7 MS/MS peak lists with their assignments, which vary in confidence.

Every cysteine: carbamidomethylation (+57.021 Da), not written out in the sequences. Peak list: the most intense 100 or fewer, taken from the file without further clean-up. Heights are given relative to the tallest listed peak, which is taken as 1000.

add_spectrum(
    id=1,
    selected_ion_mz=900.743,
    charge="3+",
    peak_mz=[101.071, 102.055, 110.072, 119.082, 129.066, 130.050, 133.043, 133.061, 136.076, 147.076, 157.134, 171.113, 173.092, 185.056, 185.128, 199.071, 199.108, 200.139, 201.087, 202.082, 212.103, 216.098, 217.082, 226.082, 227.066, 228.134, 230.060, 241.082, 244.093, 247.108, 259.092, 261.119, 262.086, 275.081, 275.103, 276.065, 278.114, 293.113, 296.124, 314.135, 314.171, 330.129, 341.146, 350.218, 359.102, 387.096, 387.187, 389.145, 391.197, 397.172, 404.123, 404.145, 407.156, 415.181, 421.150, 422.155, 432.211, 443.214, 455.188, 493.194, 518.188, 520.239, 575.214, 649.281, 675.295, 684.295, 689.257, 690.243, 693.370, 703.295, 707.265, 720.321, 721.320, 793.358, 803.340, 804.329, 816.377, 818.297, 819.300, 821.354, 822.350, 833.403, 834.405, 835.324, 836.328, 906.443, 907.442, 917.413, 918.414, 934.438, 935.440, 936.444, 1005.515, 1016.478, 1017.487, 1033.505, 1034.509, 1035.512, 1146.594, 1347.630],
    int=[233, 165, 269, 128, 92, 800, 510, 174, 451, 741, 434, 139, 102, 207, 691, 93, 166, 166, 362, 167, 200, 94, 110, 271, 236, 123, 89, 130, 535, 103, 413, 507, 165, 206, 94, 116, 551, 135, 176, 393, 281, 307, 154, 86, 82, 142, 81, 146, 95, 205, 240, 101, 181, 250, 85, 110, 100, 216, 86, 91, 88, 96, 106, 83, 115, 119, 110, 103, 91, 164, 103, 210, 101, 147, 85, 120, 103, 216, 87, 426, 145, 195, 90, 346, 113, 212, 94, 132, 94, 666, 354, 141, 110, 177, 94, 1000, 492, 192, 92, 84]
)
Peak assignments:
* 147.076 = y1
* 261.119 = y2
* 421.150 = y3
* 835.324 = y7
* 185.128 = b2
* 314.171 = b3
* 443.214 = b4
* 720.321 = b6
* 833.403 = b7
* 129.066 = y1-H2O
* 130.050 = y1-NH3
* 244.093 = y2-NH3
* 404.123 = y3-NH3
* 818.297 = y7-NH3
* 703.295 = b6-NH3
* 816.377 = b7-NH3
* 157.134 = a2
* 296.124 = internal PTD-H2O
* 314.135 = internal PTD
* 330.129 = internal AEE
* 341.146 = internal PNE
* 350.218 = internal HLV
* 389.145 = internal EYN-H2O
* 391.197 = internal YNI
* 404.145 = internal EEY-H2O
* 407.156 = internal EYN
* 415.181 = internal PTDT
* 422.155 = internal EEY
* 455.188 = internal PNEN
* 493.194 = internal AEEY
* 520.239 = internal EYNI
* 575.214 = internal PTDTC
* 684.295 = internal PNENTQ
* 689.257 = internal PTDTCN
* 101.071 = immonium Q
* 102.055 = immonium E
* 110.072 = immonium H
* 133.043 = immonium C(cam)
* 136.076 = immonium Y
* 721.320 = b6 isotope
* 819.300 = y7-NH3 isotope
* 834.405 = b7 isotope
* 836.328 = y7 isotope
First choice: LAEEYNIPNENTQHLVPTDTCNQ
Reliability: 0.90
Formula: C113H174N32O43S
Share of listed intensity explained: 49%
Organism: Rattus norvegicus
Neutral mass: 2699.207 Da
Order not shown by the fragments: L1-A2, Y5-N6, P8-V16, P17-T20

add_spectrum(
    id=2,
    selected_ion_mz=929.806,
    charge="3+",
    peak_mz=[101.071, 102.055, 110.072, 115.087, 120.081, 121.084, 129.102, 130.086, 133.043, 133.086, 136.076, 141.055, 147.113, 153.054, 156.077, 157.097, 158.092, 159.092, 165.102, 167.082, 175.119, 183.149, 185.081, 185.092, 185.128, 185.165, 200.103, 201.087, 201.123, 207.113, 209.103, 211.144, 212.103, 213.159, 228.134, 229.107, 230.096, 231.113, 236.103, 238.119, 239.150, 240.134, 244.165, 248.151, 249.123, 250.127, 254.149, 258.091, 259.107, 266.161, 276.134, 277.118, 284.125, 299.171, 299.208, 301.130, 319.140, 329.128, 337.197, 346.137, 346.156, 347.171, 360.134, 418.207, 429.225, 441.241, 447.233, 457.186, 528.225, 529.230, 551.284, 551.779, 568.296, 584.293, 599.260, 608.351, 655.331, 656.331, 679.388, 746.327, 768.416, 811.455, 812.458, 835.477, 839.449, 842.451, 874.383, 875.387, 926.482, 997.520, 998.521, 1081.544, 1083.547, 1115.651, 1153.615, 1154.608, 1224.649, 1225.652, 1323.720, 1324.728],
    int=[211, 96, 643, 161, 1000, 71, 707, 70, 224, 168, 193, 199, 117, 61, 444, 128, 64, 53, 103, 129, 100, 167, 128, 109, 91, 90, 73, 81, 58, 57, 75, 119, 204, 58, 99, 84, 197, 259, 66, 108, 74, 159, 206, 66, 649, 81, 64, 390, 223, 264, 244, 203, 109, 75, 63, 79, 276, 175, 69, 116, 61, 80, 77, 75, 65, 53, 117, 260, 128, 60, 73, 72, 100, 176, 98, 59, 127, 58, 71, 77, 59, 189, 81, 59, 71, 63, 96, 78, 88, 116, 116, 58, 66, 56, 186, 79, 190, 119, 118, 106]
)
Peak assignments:
* 156.077 = y1
* 319.140 = y2
* 447.233 = y3
* 584.293 = y4
* 655.331 = y5
* 768.416 = y6
* 839.449 = y7
* 926.482 = y8
* 997.520 = y9
* 1153.615 = y11
* 1224.649 = y12
* 1323.720 = y13
* 277.118 = b2
* 301.130 = y2-H2O
* 429.225 = y3-H2O
* 259.107 = b2-H2O
* 346.137 = b3-H2O
* 102.055 = a1
* 249.123 = a2
* 228.134 = internal VAG
* 299.171 = internal AGVA
* 329.128 = internal PCA
* 337.197 = internal AHK
* 347.171 = internal AFQ
* 360.134 = internal CAQ
* 418.207 = internal QAAF
* 457.186 = internal PCAQ
* 528.225 = internal PCAQA
* 599.260 = internal PCAQAA
* 101.071 = immonium Q
* 110.072 = immonium H
* 120.081 = immonium F
* 133.043 = immonium C(cam)
* 136.076 = immonium Y
* 121.084 = immonium F isotope
* 250.127 = a2 isotope
* 529.230 = internal PCAQA isotope
* 656.331 = y5 isotope
* 998.521 = y9 isotope
* 1154.608 = y11 isotope
* 1225.652 = y12 isotope
* 1324.728 = y13 isotope
First choice: EFSPCAQAAFQKVVAGVASALAHKYH
Reliability: 0.99
Formula: C126H191N35O35S
Share of listed intensity explained: 52%
Organism: Rattus norvegicus
Neutral mass: 2786.396 Da
Order not shown by the fragments: E1-F2, S3-V13, G16-V17

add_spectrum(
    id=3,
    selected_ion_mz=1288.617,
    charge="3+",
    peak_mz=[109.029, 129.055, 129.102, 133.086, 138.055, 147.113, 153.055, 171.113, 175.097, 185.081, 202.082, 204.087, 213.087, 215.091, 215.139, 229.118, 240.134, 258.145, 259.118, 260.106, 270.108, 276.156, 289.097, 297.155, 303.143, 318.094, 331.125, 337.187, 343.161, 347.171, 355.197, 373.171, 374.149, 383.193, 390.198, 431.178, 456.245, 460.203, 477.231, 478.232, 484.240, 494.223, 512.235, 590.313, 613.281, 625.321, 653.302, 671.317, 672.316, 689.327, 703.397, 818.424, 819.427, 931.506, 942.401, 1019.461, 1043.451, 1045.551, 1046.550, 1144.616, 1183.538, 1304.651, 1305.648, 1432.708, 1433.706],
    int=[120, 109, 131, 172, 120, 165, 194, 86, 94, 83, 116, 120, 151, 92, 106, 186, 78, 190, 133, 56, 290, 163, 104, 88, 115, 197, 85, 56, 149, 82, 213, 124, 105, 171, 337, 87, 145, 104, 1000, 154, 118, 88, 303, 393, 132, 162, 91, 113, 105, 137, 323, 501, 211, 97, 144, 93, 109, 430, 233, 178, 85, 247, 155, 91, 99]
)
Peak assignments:
* 147.113 = y1
* 276.156 = y2
* 390.198 = y3
* 477.231 = y4
* 590.313 = y5
* 703.397 = y6
* 818.424 = y7
* 931.506 = y8
* 1045.551 = y9
* 1144.616 = y10
* 1304.651 = y11
* 1432.708 = y12
* 689.327 = b7
* 1019.461 = b10
* 258.145 = y2-H2O
* 373.171 = y3-NH3
* 460.203 = y4-NH3
* 671.317 = b7-H2O
* 129.102 = a2
* 171.113 = internal GL
* 202.082 = internal SN
* 213.087 = internal PD
* 215.139 = internal IT
* 229.118 = internal DL
* 260.106 = internal CV
* 270.108 = internal PDG
* 289.097 = internal QC
* 318.094 = internal SDD
* 331.125 = internal SNE
* 343.161 = internal NID
* 374.149 = internal CVN
* 383.193 = internal PDGL
* 431.178 = internal LSDD
* 456.245 = internal NIDL
* 512.235 = internal PDGLE
* 625.321 = internal PDGLEL
* 478.232 = y4 isotope
* 819.427 = y7 isotope
* 1046.550 = y9 isotope
* 1305.648 = y11 isotope
* 1433.706 = y12 isotope
First choice: VGSTCLASGWGSITPDGLELSDDLQCVNIDLLSNEK
Reliability: 0.90
Formula: C163H263N43O61S2
Share of listed intensity explained: 75%
Neutral mass: 3862.829 Da
Order not shown by the fragments: V1-A7, S8-W10, G11-L24

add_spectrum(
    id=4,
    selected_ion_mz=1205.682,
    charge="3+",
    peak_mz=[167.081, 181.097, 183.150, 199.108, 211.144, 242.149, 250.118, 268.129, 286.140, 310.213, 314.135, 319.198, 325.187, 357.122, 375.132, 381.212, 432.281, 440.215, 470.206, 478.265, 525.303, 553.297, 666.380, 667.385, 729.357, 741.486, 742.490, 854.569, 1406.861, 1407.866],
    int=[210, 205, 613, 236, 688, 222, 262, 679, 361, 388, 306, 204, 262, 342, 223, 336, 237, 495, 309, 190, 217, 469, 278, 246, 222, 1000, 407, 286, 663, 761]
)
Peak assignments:
* 319.198 = y3
* 432.281 = y4
* 741.486 = y7
* 854.569 = y8
* 1406.861 = y13
* 375.132 = b3
* 729.357 = b6
* 357.122 = b3-H2O
* 470.206 = b4-H2O
* 268.129 = internal PTS-H2O
* 286.140 = internal PTS
* 310.213 = internal VPL
* 325.187 = internal PLN
* 440.215 = internal PLND
* 553.297 = internal PLNDI
* 666.380 = internal PLNDII
* 667.385 = internal PLNDII isotope
* 742.490 = y7 isotope
* 1407.866 = y13 isotope
First choice: EMNIQLLQTVTETVPLPTSLPLNDIIPIVLTAK
Reliability: 0.60
Neutral mass: 3614.024 Da

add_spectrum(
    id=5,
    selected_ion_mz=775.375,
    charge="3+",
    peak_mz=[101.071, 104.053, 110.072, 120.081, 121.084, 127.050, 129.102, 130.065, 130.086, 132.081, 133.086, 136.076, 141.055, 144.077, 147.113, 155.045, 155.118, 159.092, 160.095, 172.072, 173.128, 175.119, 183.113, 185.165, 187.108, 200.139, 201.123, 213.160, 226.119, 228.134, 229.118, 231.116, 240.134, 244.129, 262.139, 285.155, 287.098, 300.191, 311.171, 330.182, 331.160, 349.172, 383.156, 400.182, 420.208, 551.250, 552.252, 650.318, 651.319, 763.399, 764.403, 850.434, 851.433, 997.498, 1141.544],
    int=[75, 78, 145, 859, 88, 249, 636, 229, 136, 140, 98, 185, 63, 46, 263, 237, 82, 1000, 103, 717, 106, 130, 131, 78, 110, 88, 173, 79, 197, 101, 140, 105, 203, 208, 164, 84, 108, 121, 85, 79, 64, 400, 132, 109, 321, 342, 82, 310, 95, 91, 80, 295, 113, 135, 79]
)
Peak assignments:
* 147.113 = y1
* 262.139 = y2
* 349.172 = y3
* 420.208 = y4
* 551.250 = y5
* 650.318 = y6
* 763.399 = y7
* 850.434 = y8
* 997.498 = y9
* 172.072 = b2
* 285.155 = b3
* 400.182 = b4
* 1141.544 = b11
* 129.102 = y1-H2O
* 130.086 = y1-NH3
* 244.129 = y2-H2O
* 331.160 = y3-H2O
* 155.045 = b2-NH3
* 383.156 = b4-NH3
* 144.077 = a2
* 173.128 = internal SI-CO
* 183.113 = internal SI-H2O
* 185.165 = internal IV-CO
* 200.139 = internal NL-CO
* 201.123 = internal SI
* 213.160 = internal IV
* 228.134 = internal NL
* 229.118 = internal LD
* 231.116 = internal VM
* 287.098 = internal NGD
* 300.191 = internal SIV
* 104.053 = immonium M
* 120.081 = immonium F
* 159.092 = immonium W
* 121.084 = immonium F isotope
* 160.095 = immonium W isotope
* 552.252 = y5 isotope
* 651.319 = y6 isotope
* 764.403 = y7 isotope
* 851.433 = y8 isotope
First choice: GNLDVDKLNGDWFSIVMASDK
Reliability: 0.90
Formula: C102H158N26O34S
Share of listed intensity explained: 80%
Neutral mass: 2323.103 Da
Order not shown by the fragments: G1-N2, V5-D11

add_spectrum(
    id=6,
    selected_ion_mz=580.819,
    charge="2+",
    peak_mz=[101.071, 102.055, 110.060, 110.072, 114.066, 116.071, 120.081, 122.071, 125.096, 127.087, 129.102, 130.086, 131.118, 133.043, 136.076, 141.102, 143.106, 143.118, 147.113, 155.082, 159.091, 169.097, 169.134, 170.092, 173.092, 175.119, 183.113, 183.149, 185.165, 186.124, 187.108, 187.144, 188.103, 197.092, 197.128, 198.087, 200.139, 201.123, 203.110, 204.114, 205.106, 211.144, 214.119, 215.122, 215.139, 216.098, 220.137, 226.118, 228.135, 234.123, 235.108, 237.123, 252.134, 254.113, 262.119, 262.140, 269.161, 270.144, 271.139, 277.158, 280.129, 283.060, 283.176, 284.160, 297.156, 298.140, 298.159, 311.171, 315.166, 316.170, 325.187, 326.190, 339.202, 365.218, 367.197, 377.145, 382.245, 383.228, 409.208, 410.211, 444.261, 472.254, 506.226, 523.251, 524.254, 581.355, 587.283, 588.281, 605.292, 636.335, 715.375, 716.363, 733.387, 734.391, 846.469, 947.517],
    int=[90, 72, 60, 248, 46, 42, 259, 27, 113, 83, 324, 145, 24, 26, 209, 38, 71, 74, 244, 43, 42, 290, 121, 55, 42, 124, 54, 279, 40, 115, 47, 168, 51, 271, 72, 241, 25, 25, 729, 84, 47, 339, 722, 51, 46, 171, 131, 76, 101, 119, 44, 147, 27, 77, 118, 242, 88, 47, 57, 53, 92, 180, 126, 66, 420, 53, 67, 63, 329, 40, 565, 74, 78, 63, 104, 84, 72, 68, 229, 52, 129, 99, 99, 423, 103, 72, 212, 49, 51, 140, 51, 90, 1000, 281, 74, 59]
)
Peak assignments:
* 147.113 = y1
* 262.140 = y2
* 409.208 = y3
* 523.251 = y4
* 636.335 = y5
* 733.387 = y6
* 367.197 = y6++
* 846.469 = y7
* 947.517 = y8
* 214.119 = b2
* 315.166 = b3
* 129.102 = y1-H2O
* 130.086 = y1-NH3
* 506.226 = y4-NH3
* 715.375 = y6-H2O
* 716.363 = y6-NH3
* 197.092 = b2-NH3
* 297.156 = b3-H2O
* 298.140 = b3-NH3
* 186.124 = a2
* 325.187 = internal PLN
* 377.145 = internal NFD
* 472.254 = internal PLNF
* 587.283 = internal PLNFD
* 120.081 = immonium F
* 215.122 = b2 isotope
* 298.159 = b3-H2O isotope
* 316.170 = b3 isotope
* 326.190 = internal PLN isotope
* 410.211 = y3 isotope
* 524.254 = y4 isotope
* 588.281 = internal PLNFD isotope
* 734.391 = y6 isotope
First choice: VNTLPLNFDK
Reliability: 0.99
Formula: C53H85N13O16
Share of listed intensity explained: 52%
Neutral mass: 1159.623 Da
Order not shown by the fragments: V1-N2

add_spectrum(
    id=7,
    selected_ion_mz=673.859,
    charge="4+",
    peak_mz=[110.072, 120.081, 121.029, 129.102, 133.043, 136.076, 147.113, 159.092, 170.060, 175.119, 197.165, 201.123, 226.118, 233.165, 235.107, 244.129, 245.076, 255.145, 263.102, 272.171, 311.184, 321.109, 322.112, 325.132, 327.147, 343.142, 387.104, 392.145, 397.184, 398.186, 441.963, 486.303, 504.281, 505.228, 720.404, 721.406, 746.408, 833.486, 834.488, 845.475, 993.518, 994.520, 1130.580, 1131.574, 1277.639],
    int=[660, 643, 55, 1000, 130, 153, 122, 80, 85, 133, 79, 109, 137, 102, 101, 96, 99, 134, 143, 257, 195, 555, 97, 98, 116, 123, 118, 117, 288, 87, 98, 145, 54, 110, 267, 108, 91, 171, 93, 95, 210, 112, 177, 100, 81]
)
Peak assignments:
* 175.119 = y1
* 272.171 = y2
* 486.303 = y4
* 720.404 = y6
* 833.486 = y7
* 993.518 = y8
* 1130.580 = y9
* 1277.639 = y10
* 504.281 = b4
* 746.408 = b6
* 845.475 = b7
* 255.145 = y2-NH3
* 244.129 = b4-NH3++
* 201.123 = internal LS
* 235.107 = internal SF
* 245.076 = internal DE
* 263.102 = internal FD
* 392.145 = internal FDE
* 505.228 = internal LFDE
* 110.072 = immonium H
* 120.081 = immonium F
* 133.043 = immonium C(cam)
* 721.406 = y6 isotope
* 834.488 = y7 isotope
* 994.520 = y8 isotope
* 1131.574 = y9 isotope
First choice: KLFDELVVDKDLFHCLSFTIPR
Reliability: 0.99
Formula: C125H194N30O34S
Share of listed intensity explained: 55%
Neutral mass: 2691.407 Da
Order not shown by the fragments: K1-D4, E5-L6, V8-L12, S17-F18, T19-I20

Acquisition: The sample material stems from Rattus norvegicus. The proteins were cleaved with trypsin.